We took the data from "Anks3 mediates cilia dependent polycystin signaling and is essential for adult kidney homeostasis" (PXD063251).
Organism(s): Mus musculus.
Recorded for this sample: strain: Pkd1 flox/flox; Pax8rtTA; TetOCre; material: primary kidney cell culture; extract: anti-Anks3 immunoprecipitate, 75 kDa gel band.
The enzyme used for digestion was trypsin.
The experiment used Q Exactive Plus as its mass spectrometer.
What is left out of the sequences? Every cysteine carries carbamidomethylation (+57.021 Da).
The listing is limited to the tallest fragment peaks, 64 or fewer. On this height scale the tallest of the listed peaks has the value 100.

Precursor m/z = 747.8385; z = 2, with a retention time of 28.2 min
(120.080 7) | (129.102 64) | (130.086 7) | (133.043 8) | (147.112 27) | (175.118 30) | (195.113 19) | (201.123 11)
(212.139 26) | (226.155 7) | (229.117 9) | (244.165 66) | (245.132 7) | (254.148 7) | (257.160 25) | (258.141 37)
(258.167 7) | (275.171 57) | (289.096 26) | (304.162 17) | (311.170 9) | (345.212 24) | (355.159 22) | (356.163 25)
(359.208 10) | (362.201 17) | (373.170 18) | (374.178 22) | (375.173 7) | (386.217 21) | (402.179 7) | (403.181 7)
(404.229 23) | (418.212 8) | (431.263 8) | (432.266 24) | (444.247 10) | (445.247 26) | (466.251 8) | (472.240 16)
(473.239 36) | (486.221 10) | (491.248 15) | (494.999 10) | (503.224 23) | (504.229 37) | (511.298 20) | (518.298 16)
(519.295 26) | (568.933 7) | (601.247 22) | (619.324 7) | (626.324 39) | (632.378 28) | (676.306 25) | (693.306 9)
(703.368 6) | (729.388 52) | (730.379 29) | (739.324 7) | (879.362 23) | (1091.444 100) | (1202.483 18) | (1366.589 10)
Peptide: KFQPDGESDESGAK
Posterior probability: 0.99
Elemental formula: C62H95N17O26 | Mass error: -0.6 ppm | Bond coverage: 8 of 13 | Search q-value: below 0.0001 | From protein: Pumilio homolog 3 (Pum3, Q8BKS9) | Position in protein: 92-105 | Protein's organism: Mus musculus | Neutral mass: 1493.662 Da | Order not fixed by the main ion series: F2-Q3, P4-D5, G6-E7, S8-D9, G12-A13
What each peak is: 120.080 is imm. F, 129.102 is y1-H2O, 130.086 is y1-NH3, 147.112 is y1, 201.123 is y2-NH3, 257.160 is y3-H2O, 258.141 is y3-NH3, 275.171 is y3, 362.201 is y4, 386.217 is b3-H2O, 404.229 is b3, 473.239 is y5-H2O, 491.248 is y5, 601.247 is y12-H2O^2, 693.306 is y7, 739.324 is precursor-NH3^2, 879.362 is y9, 1091.444 is y11, 1202.483 is b11-H2O, 1366.589 is y13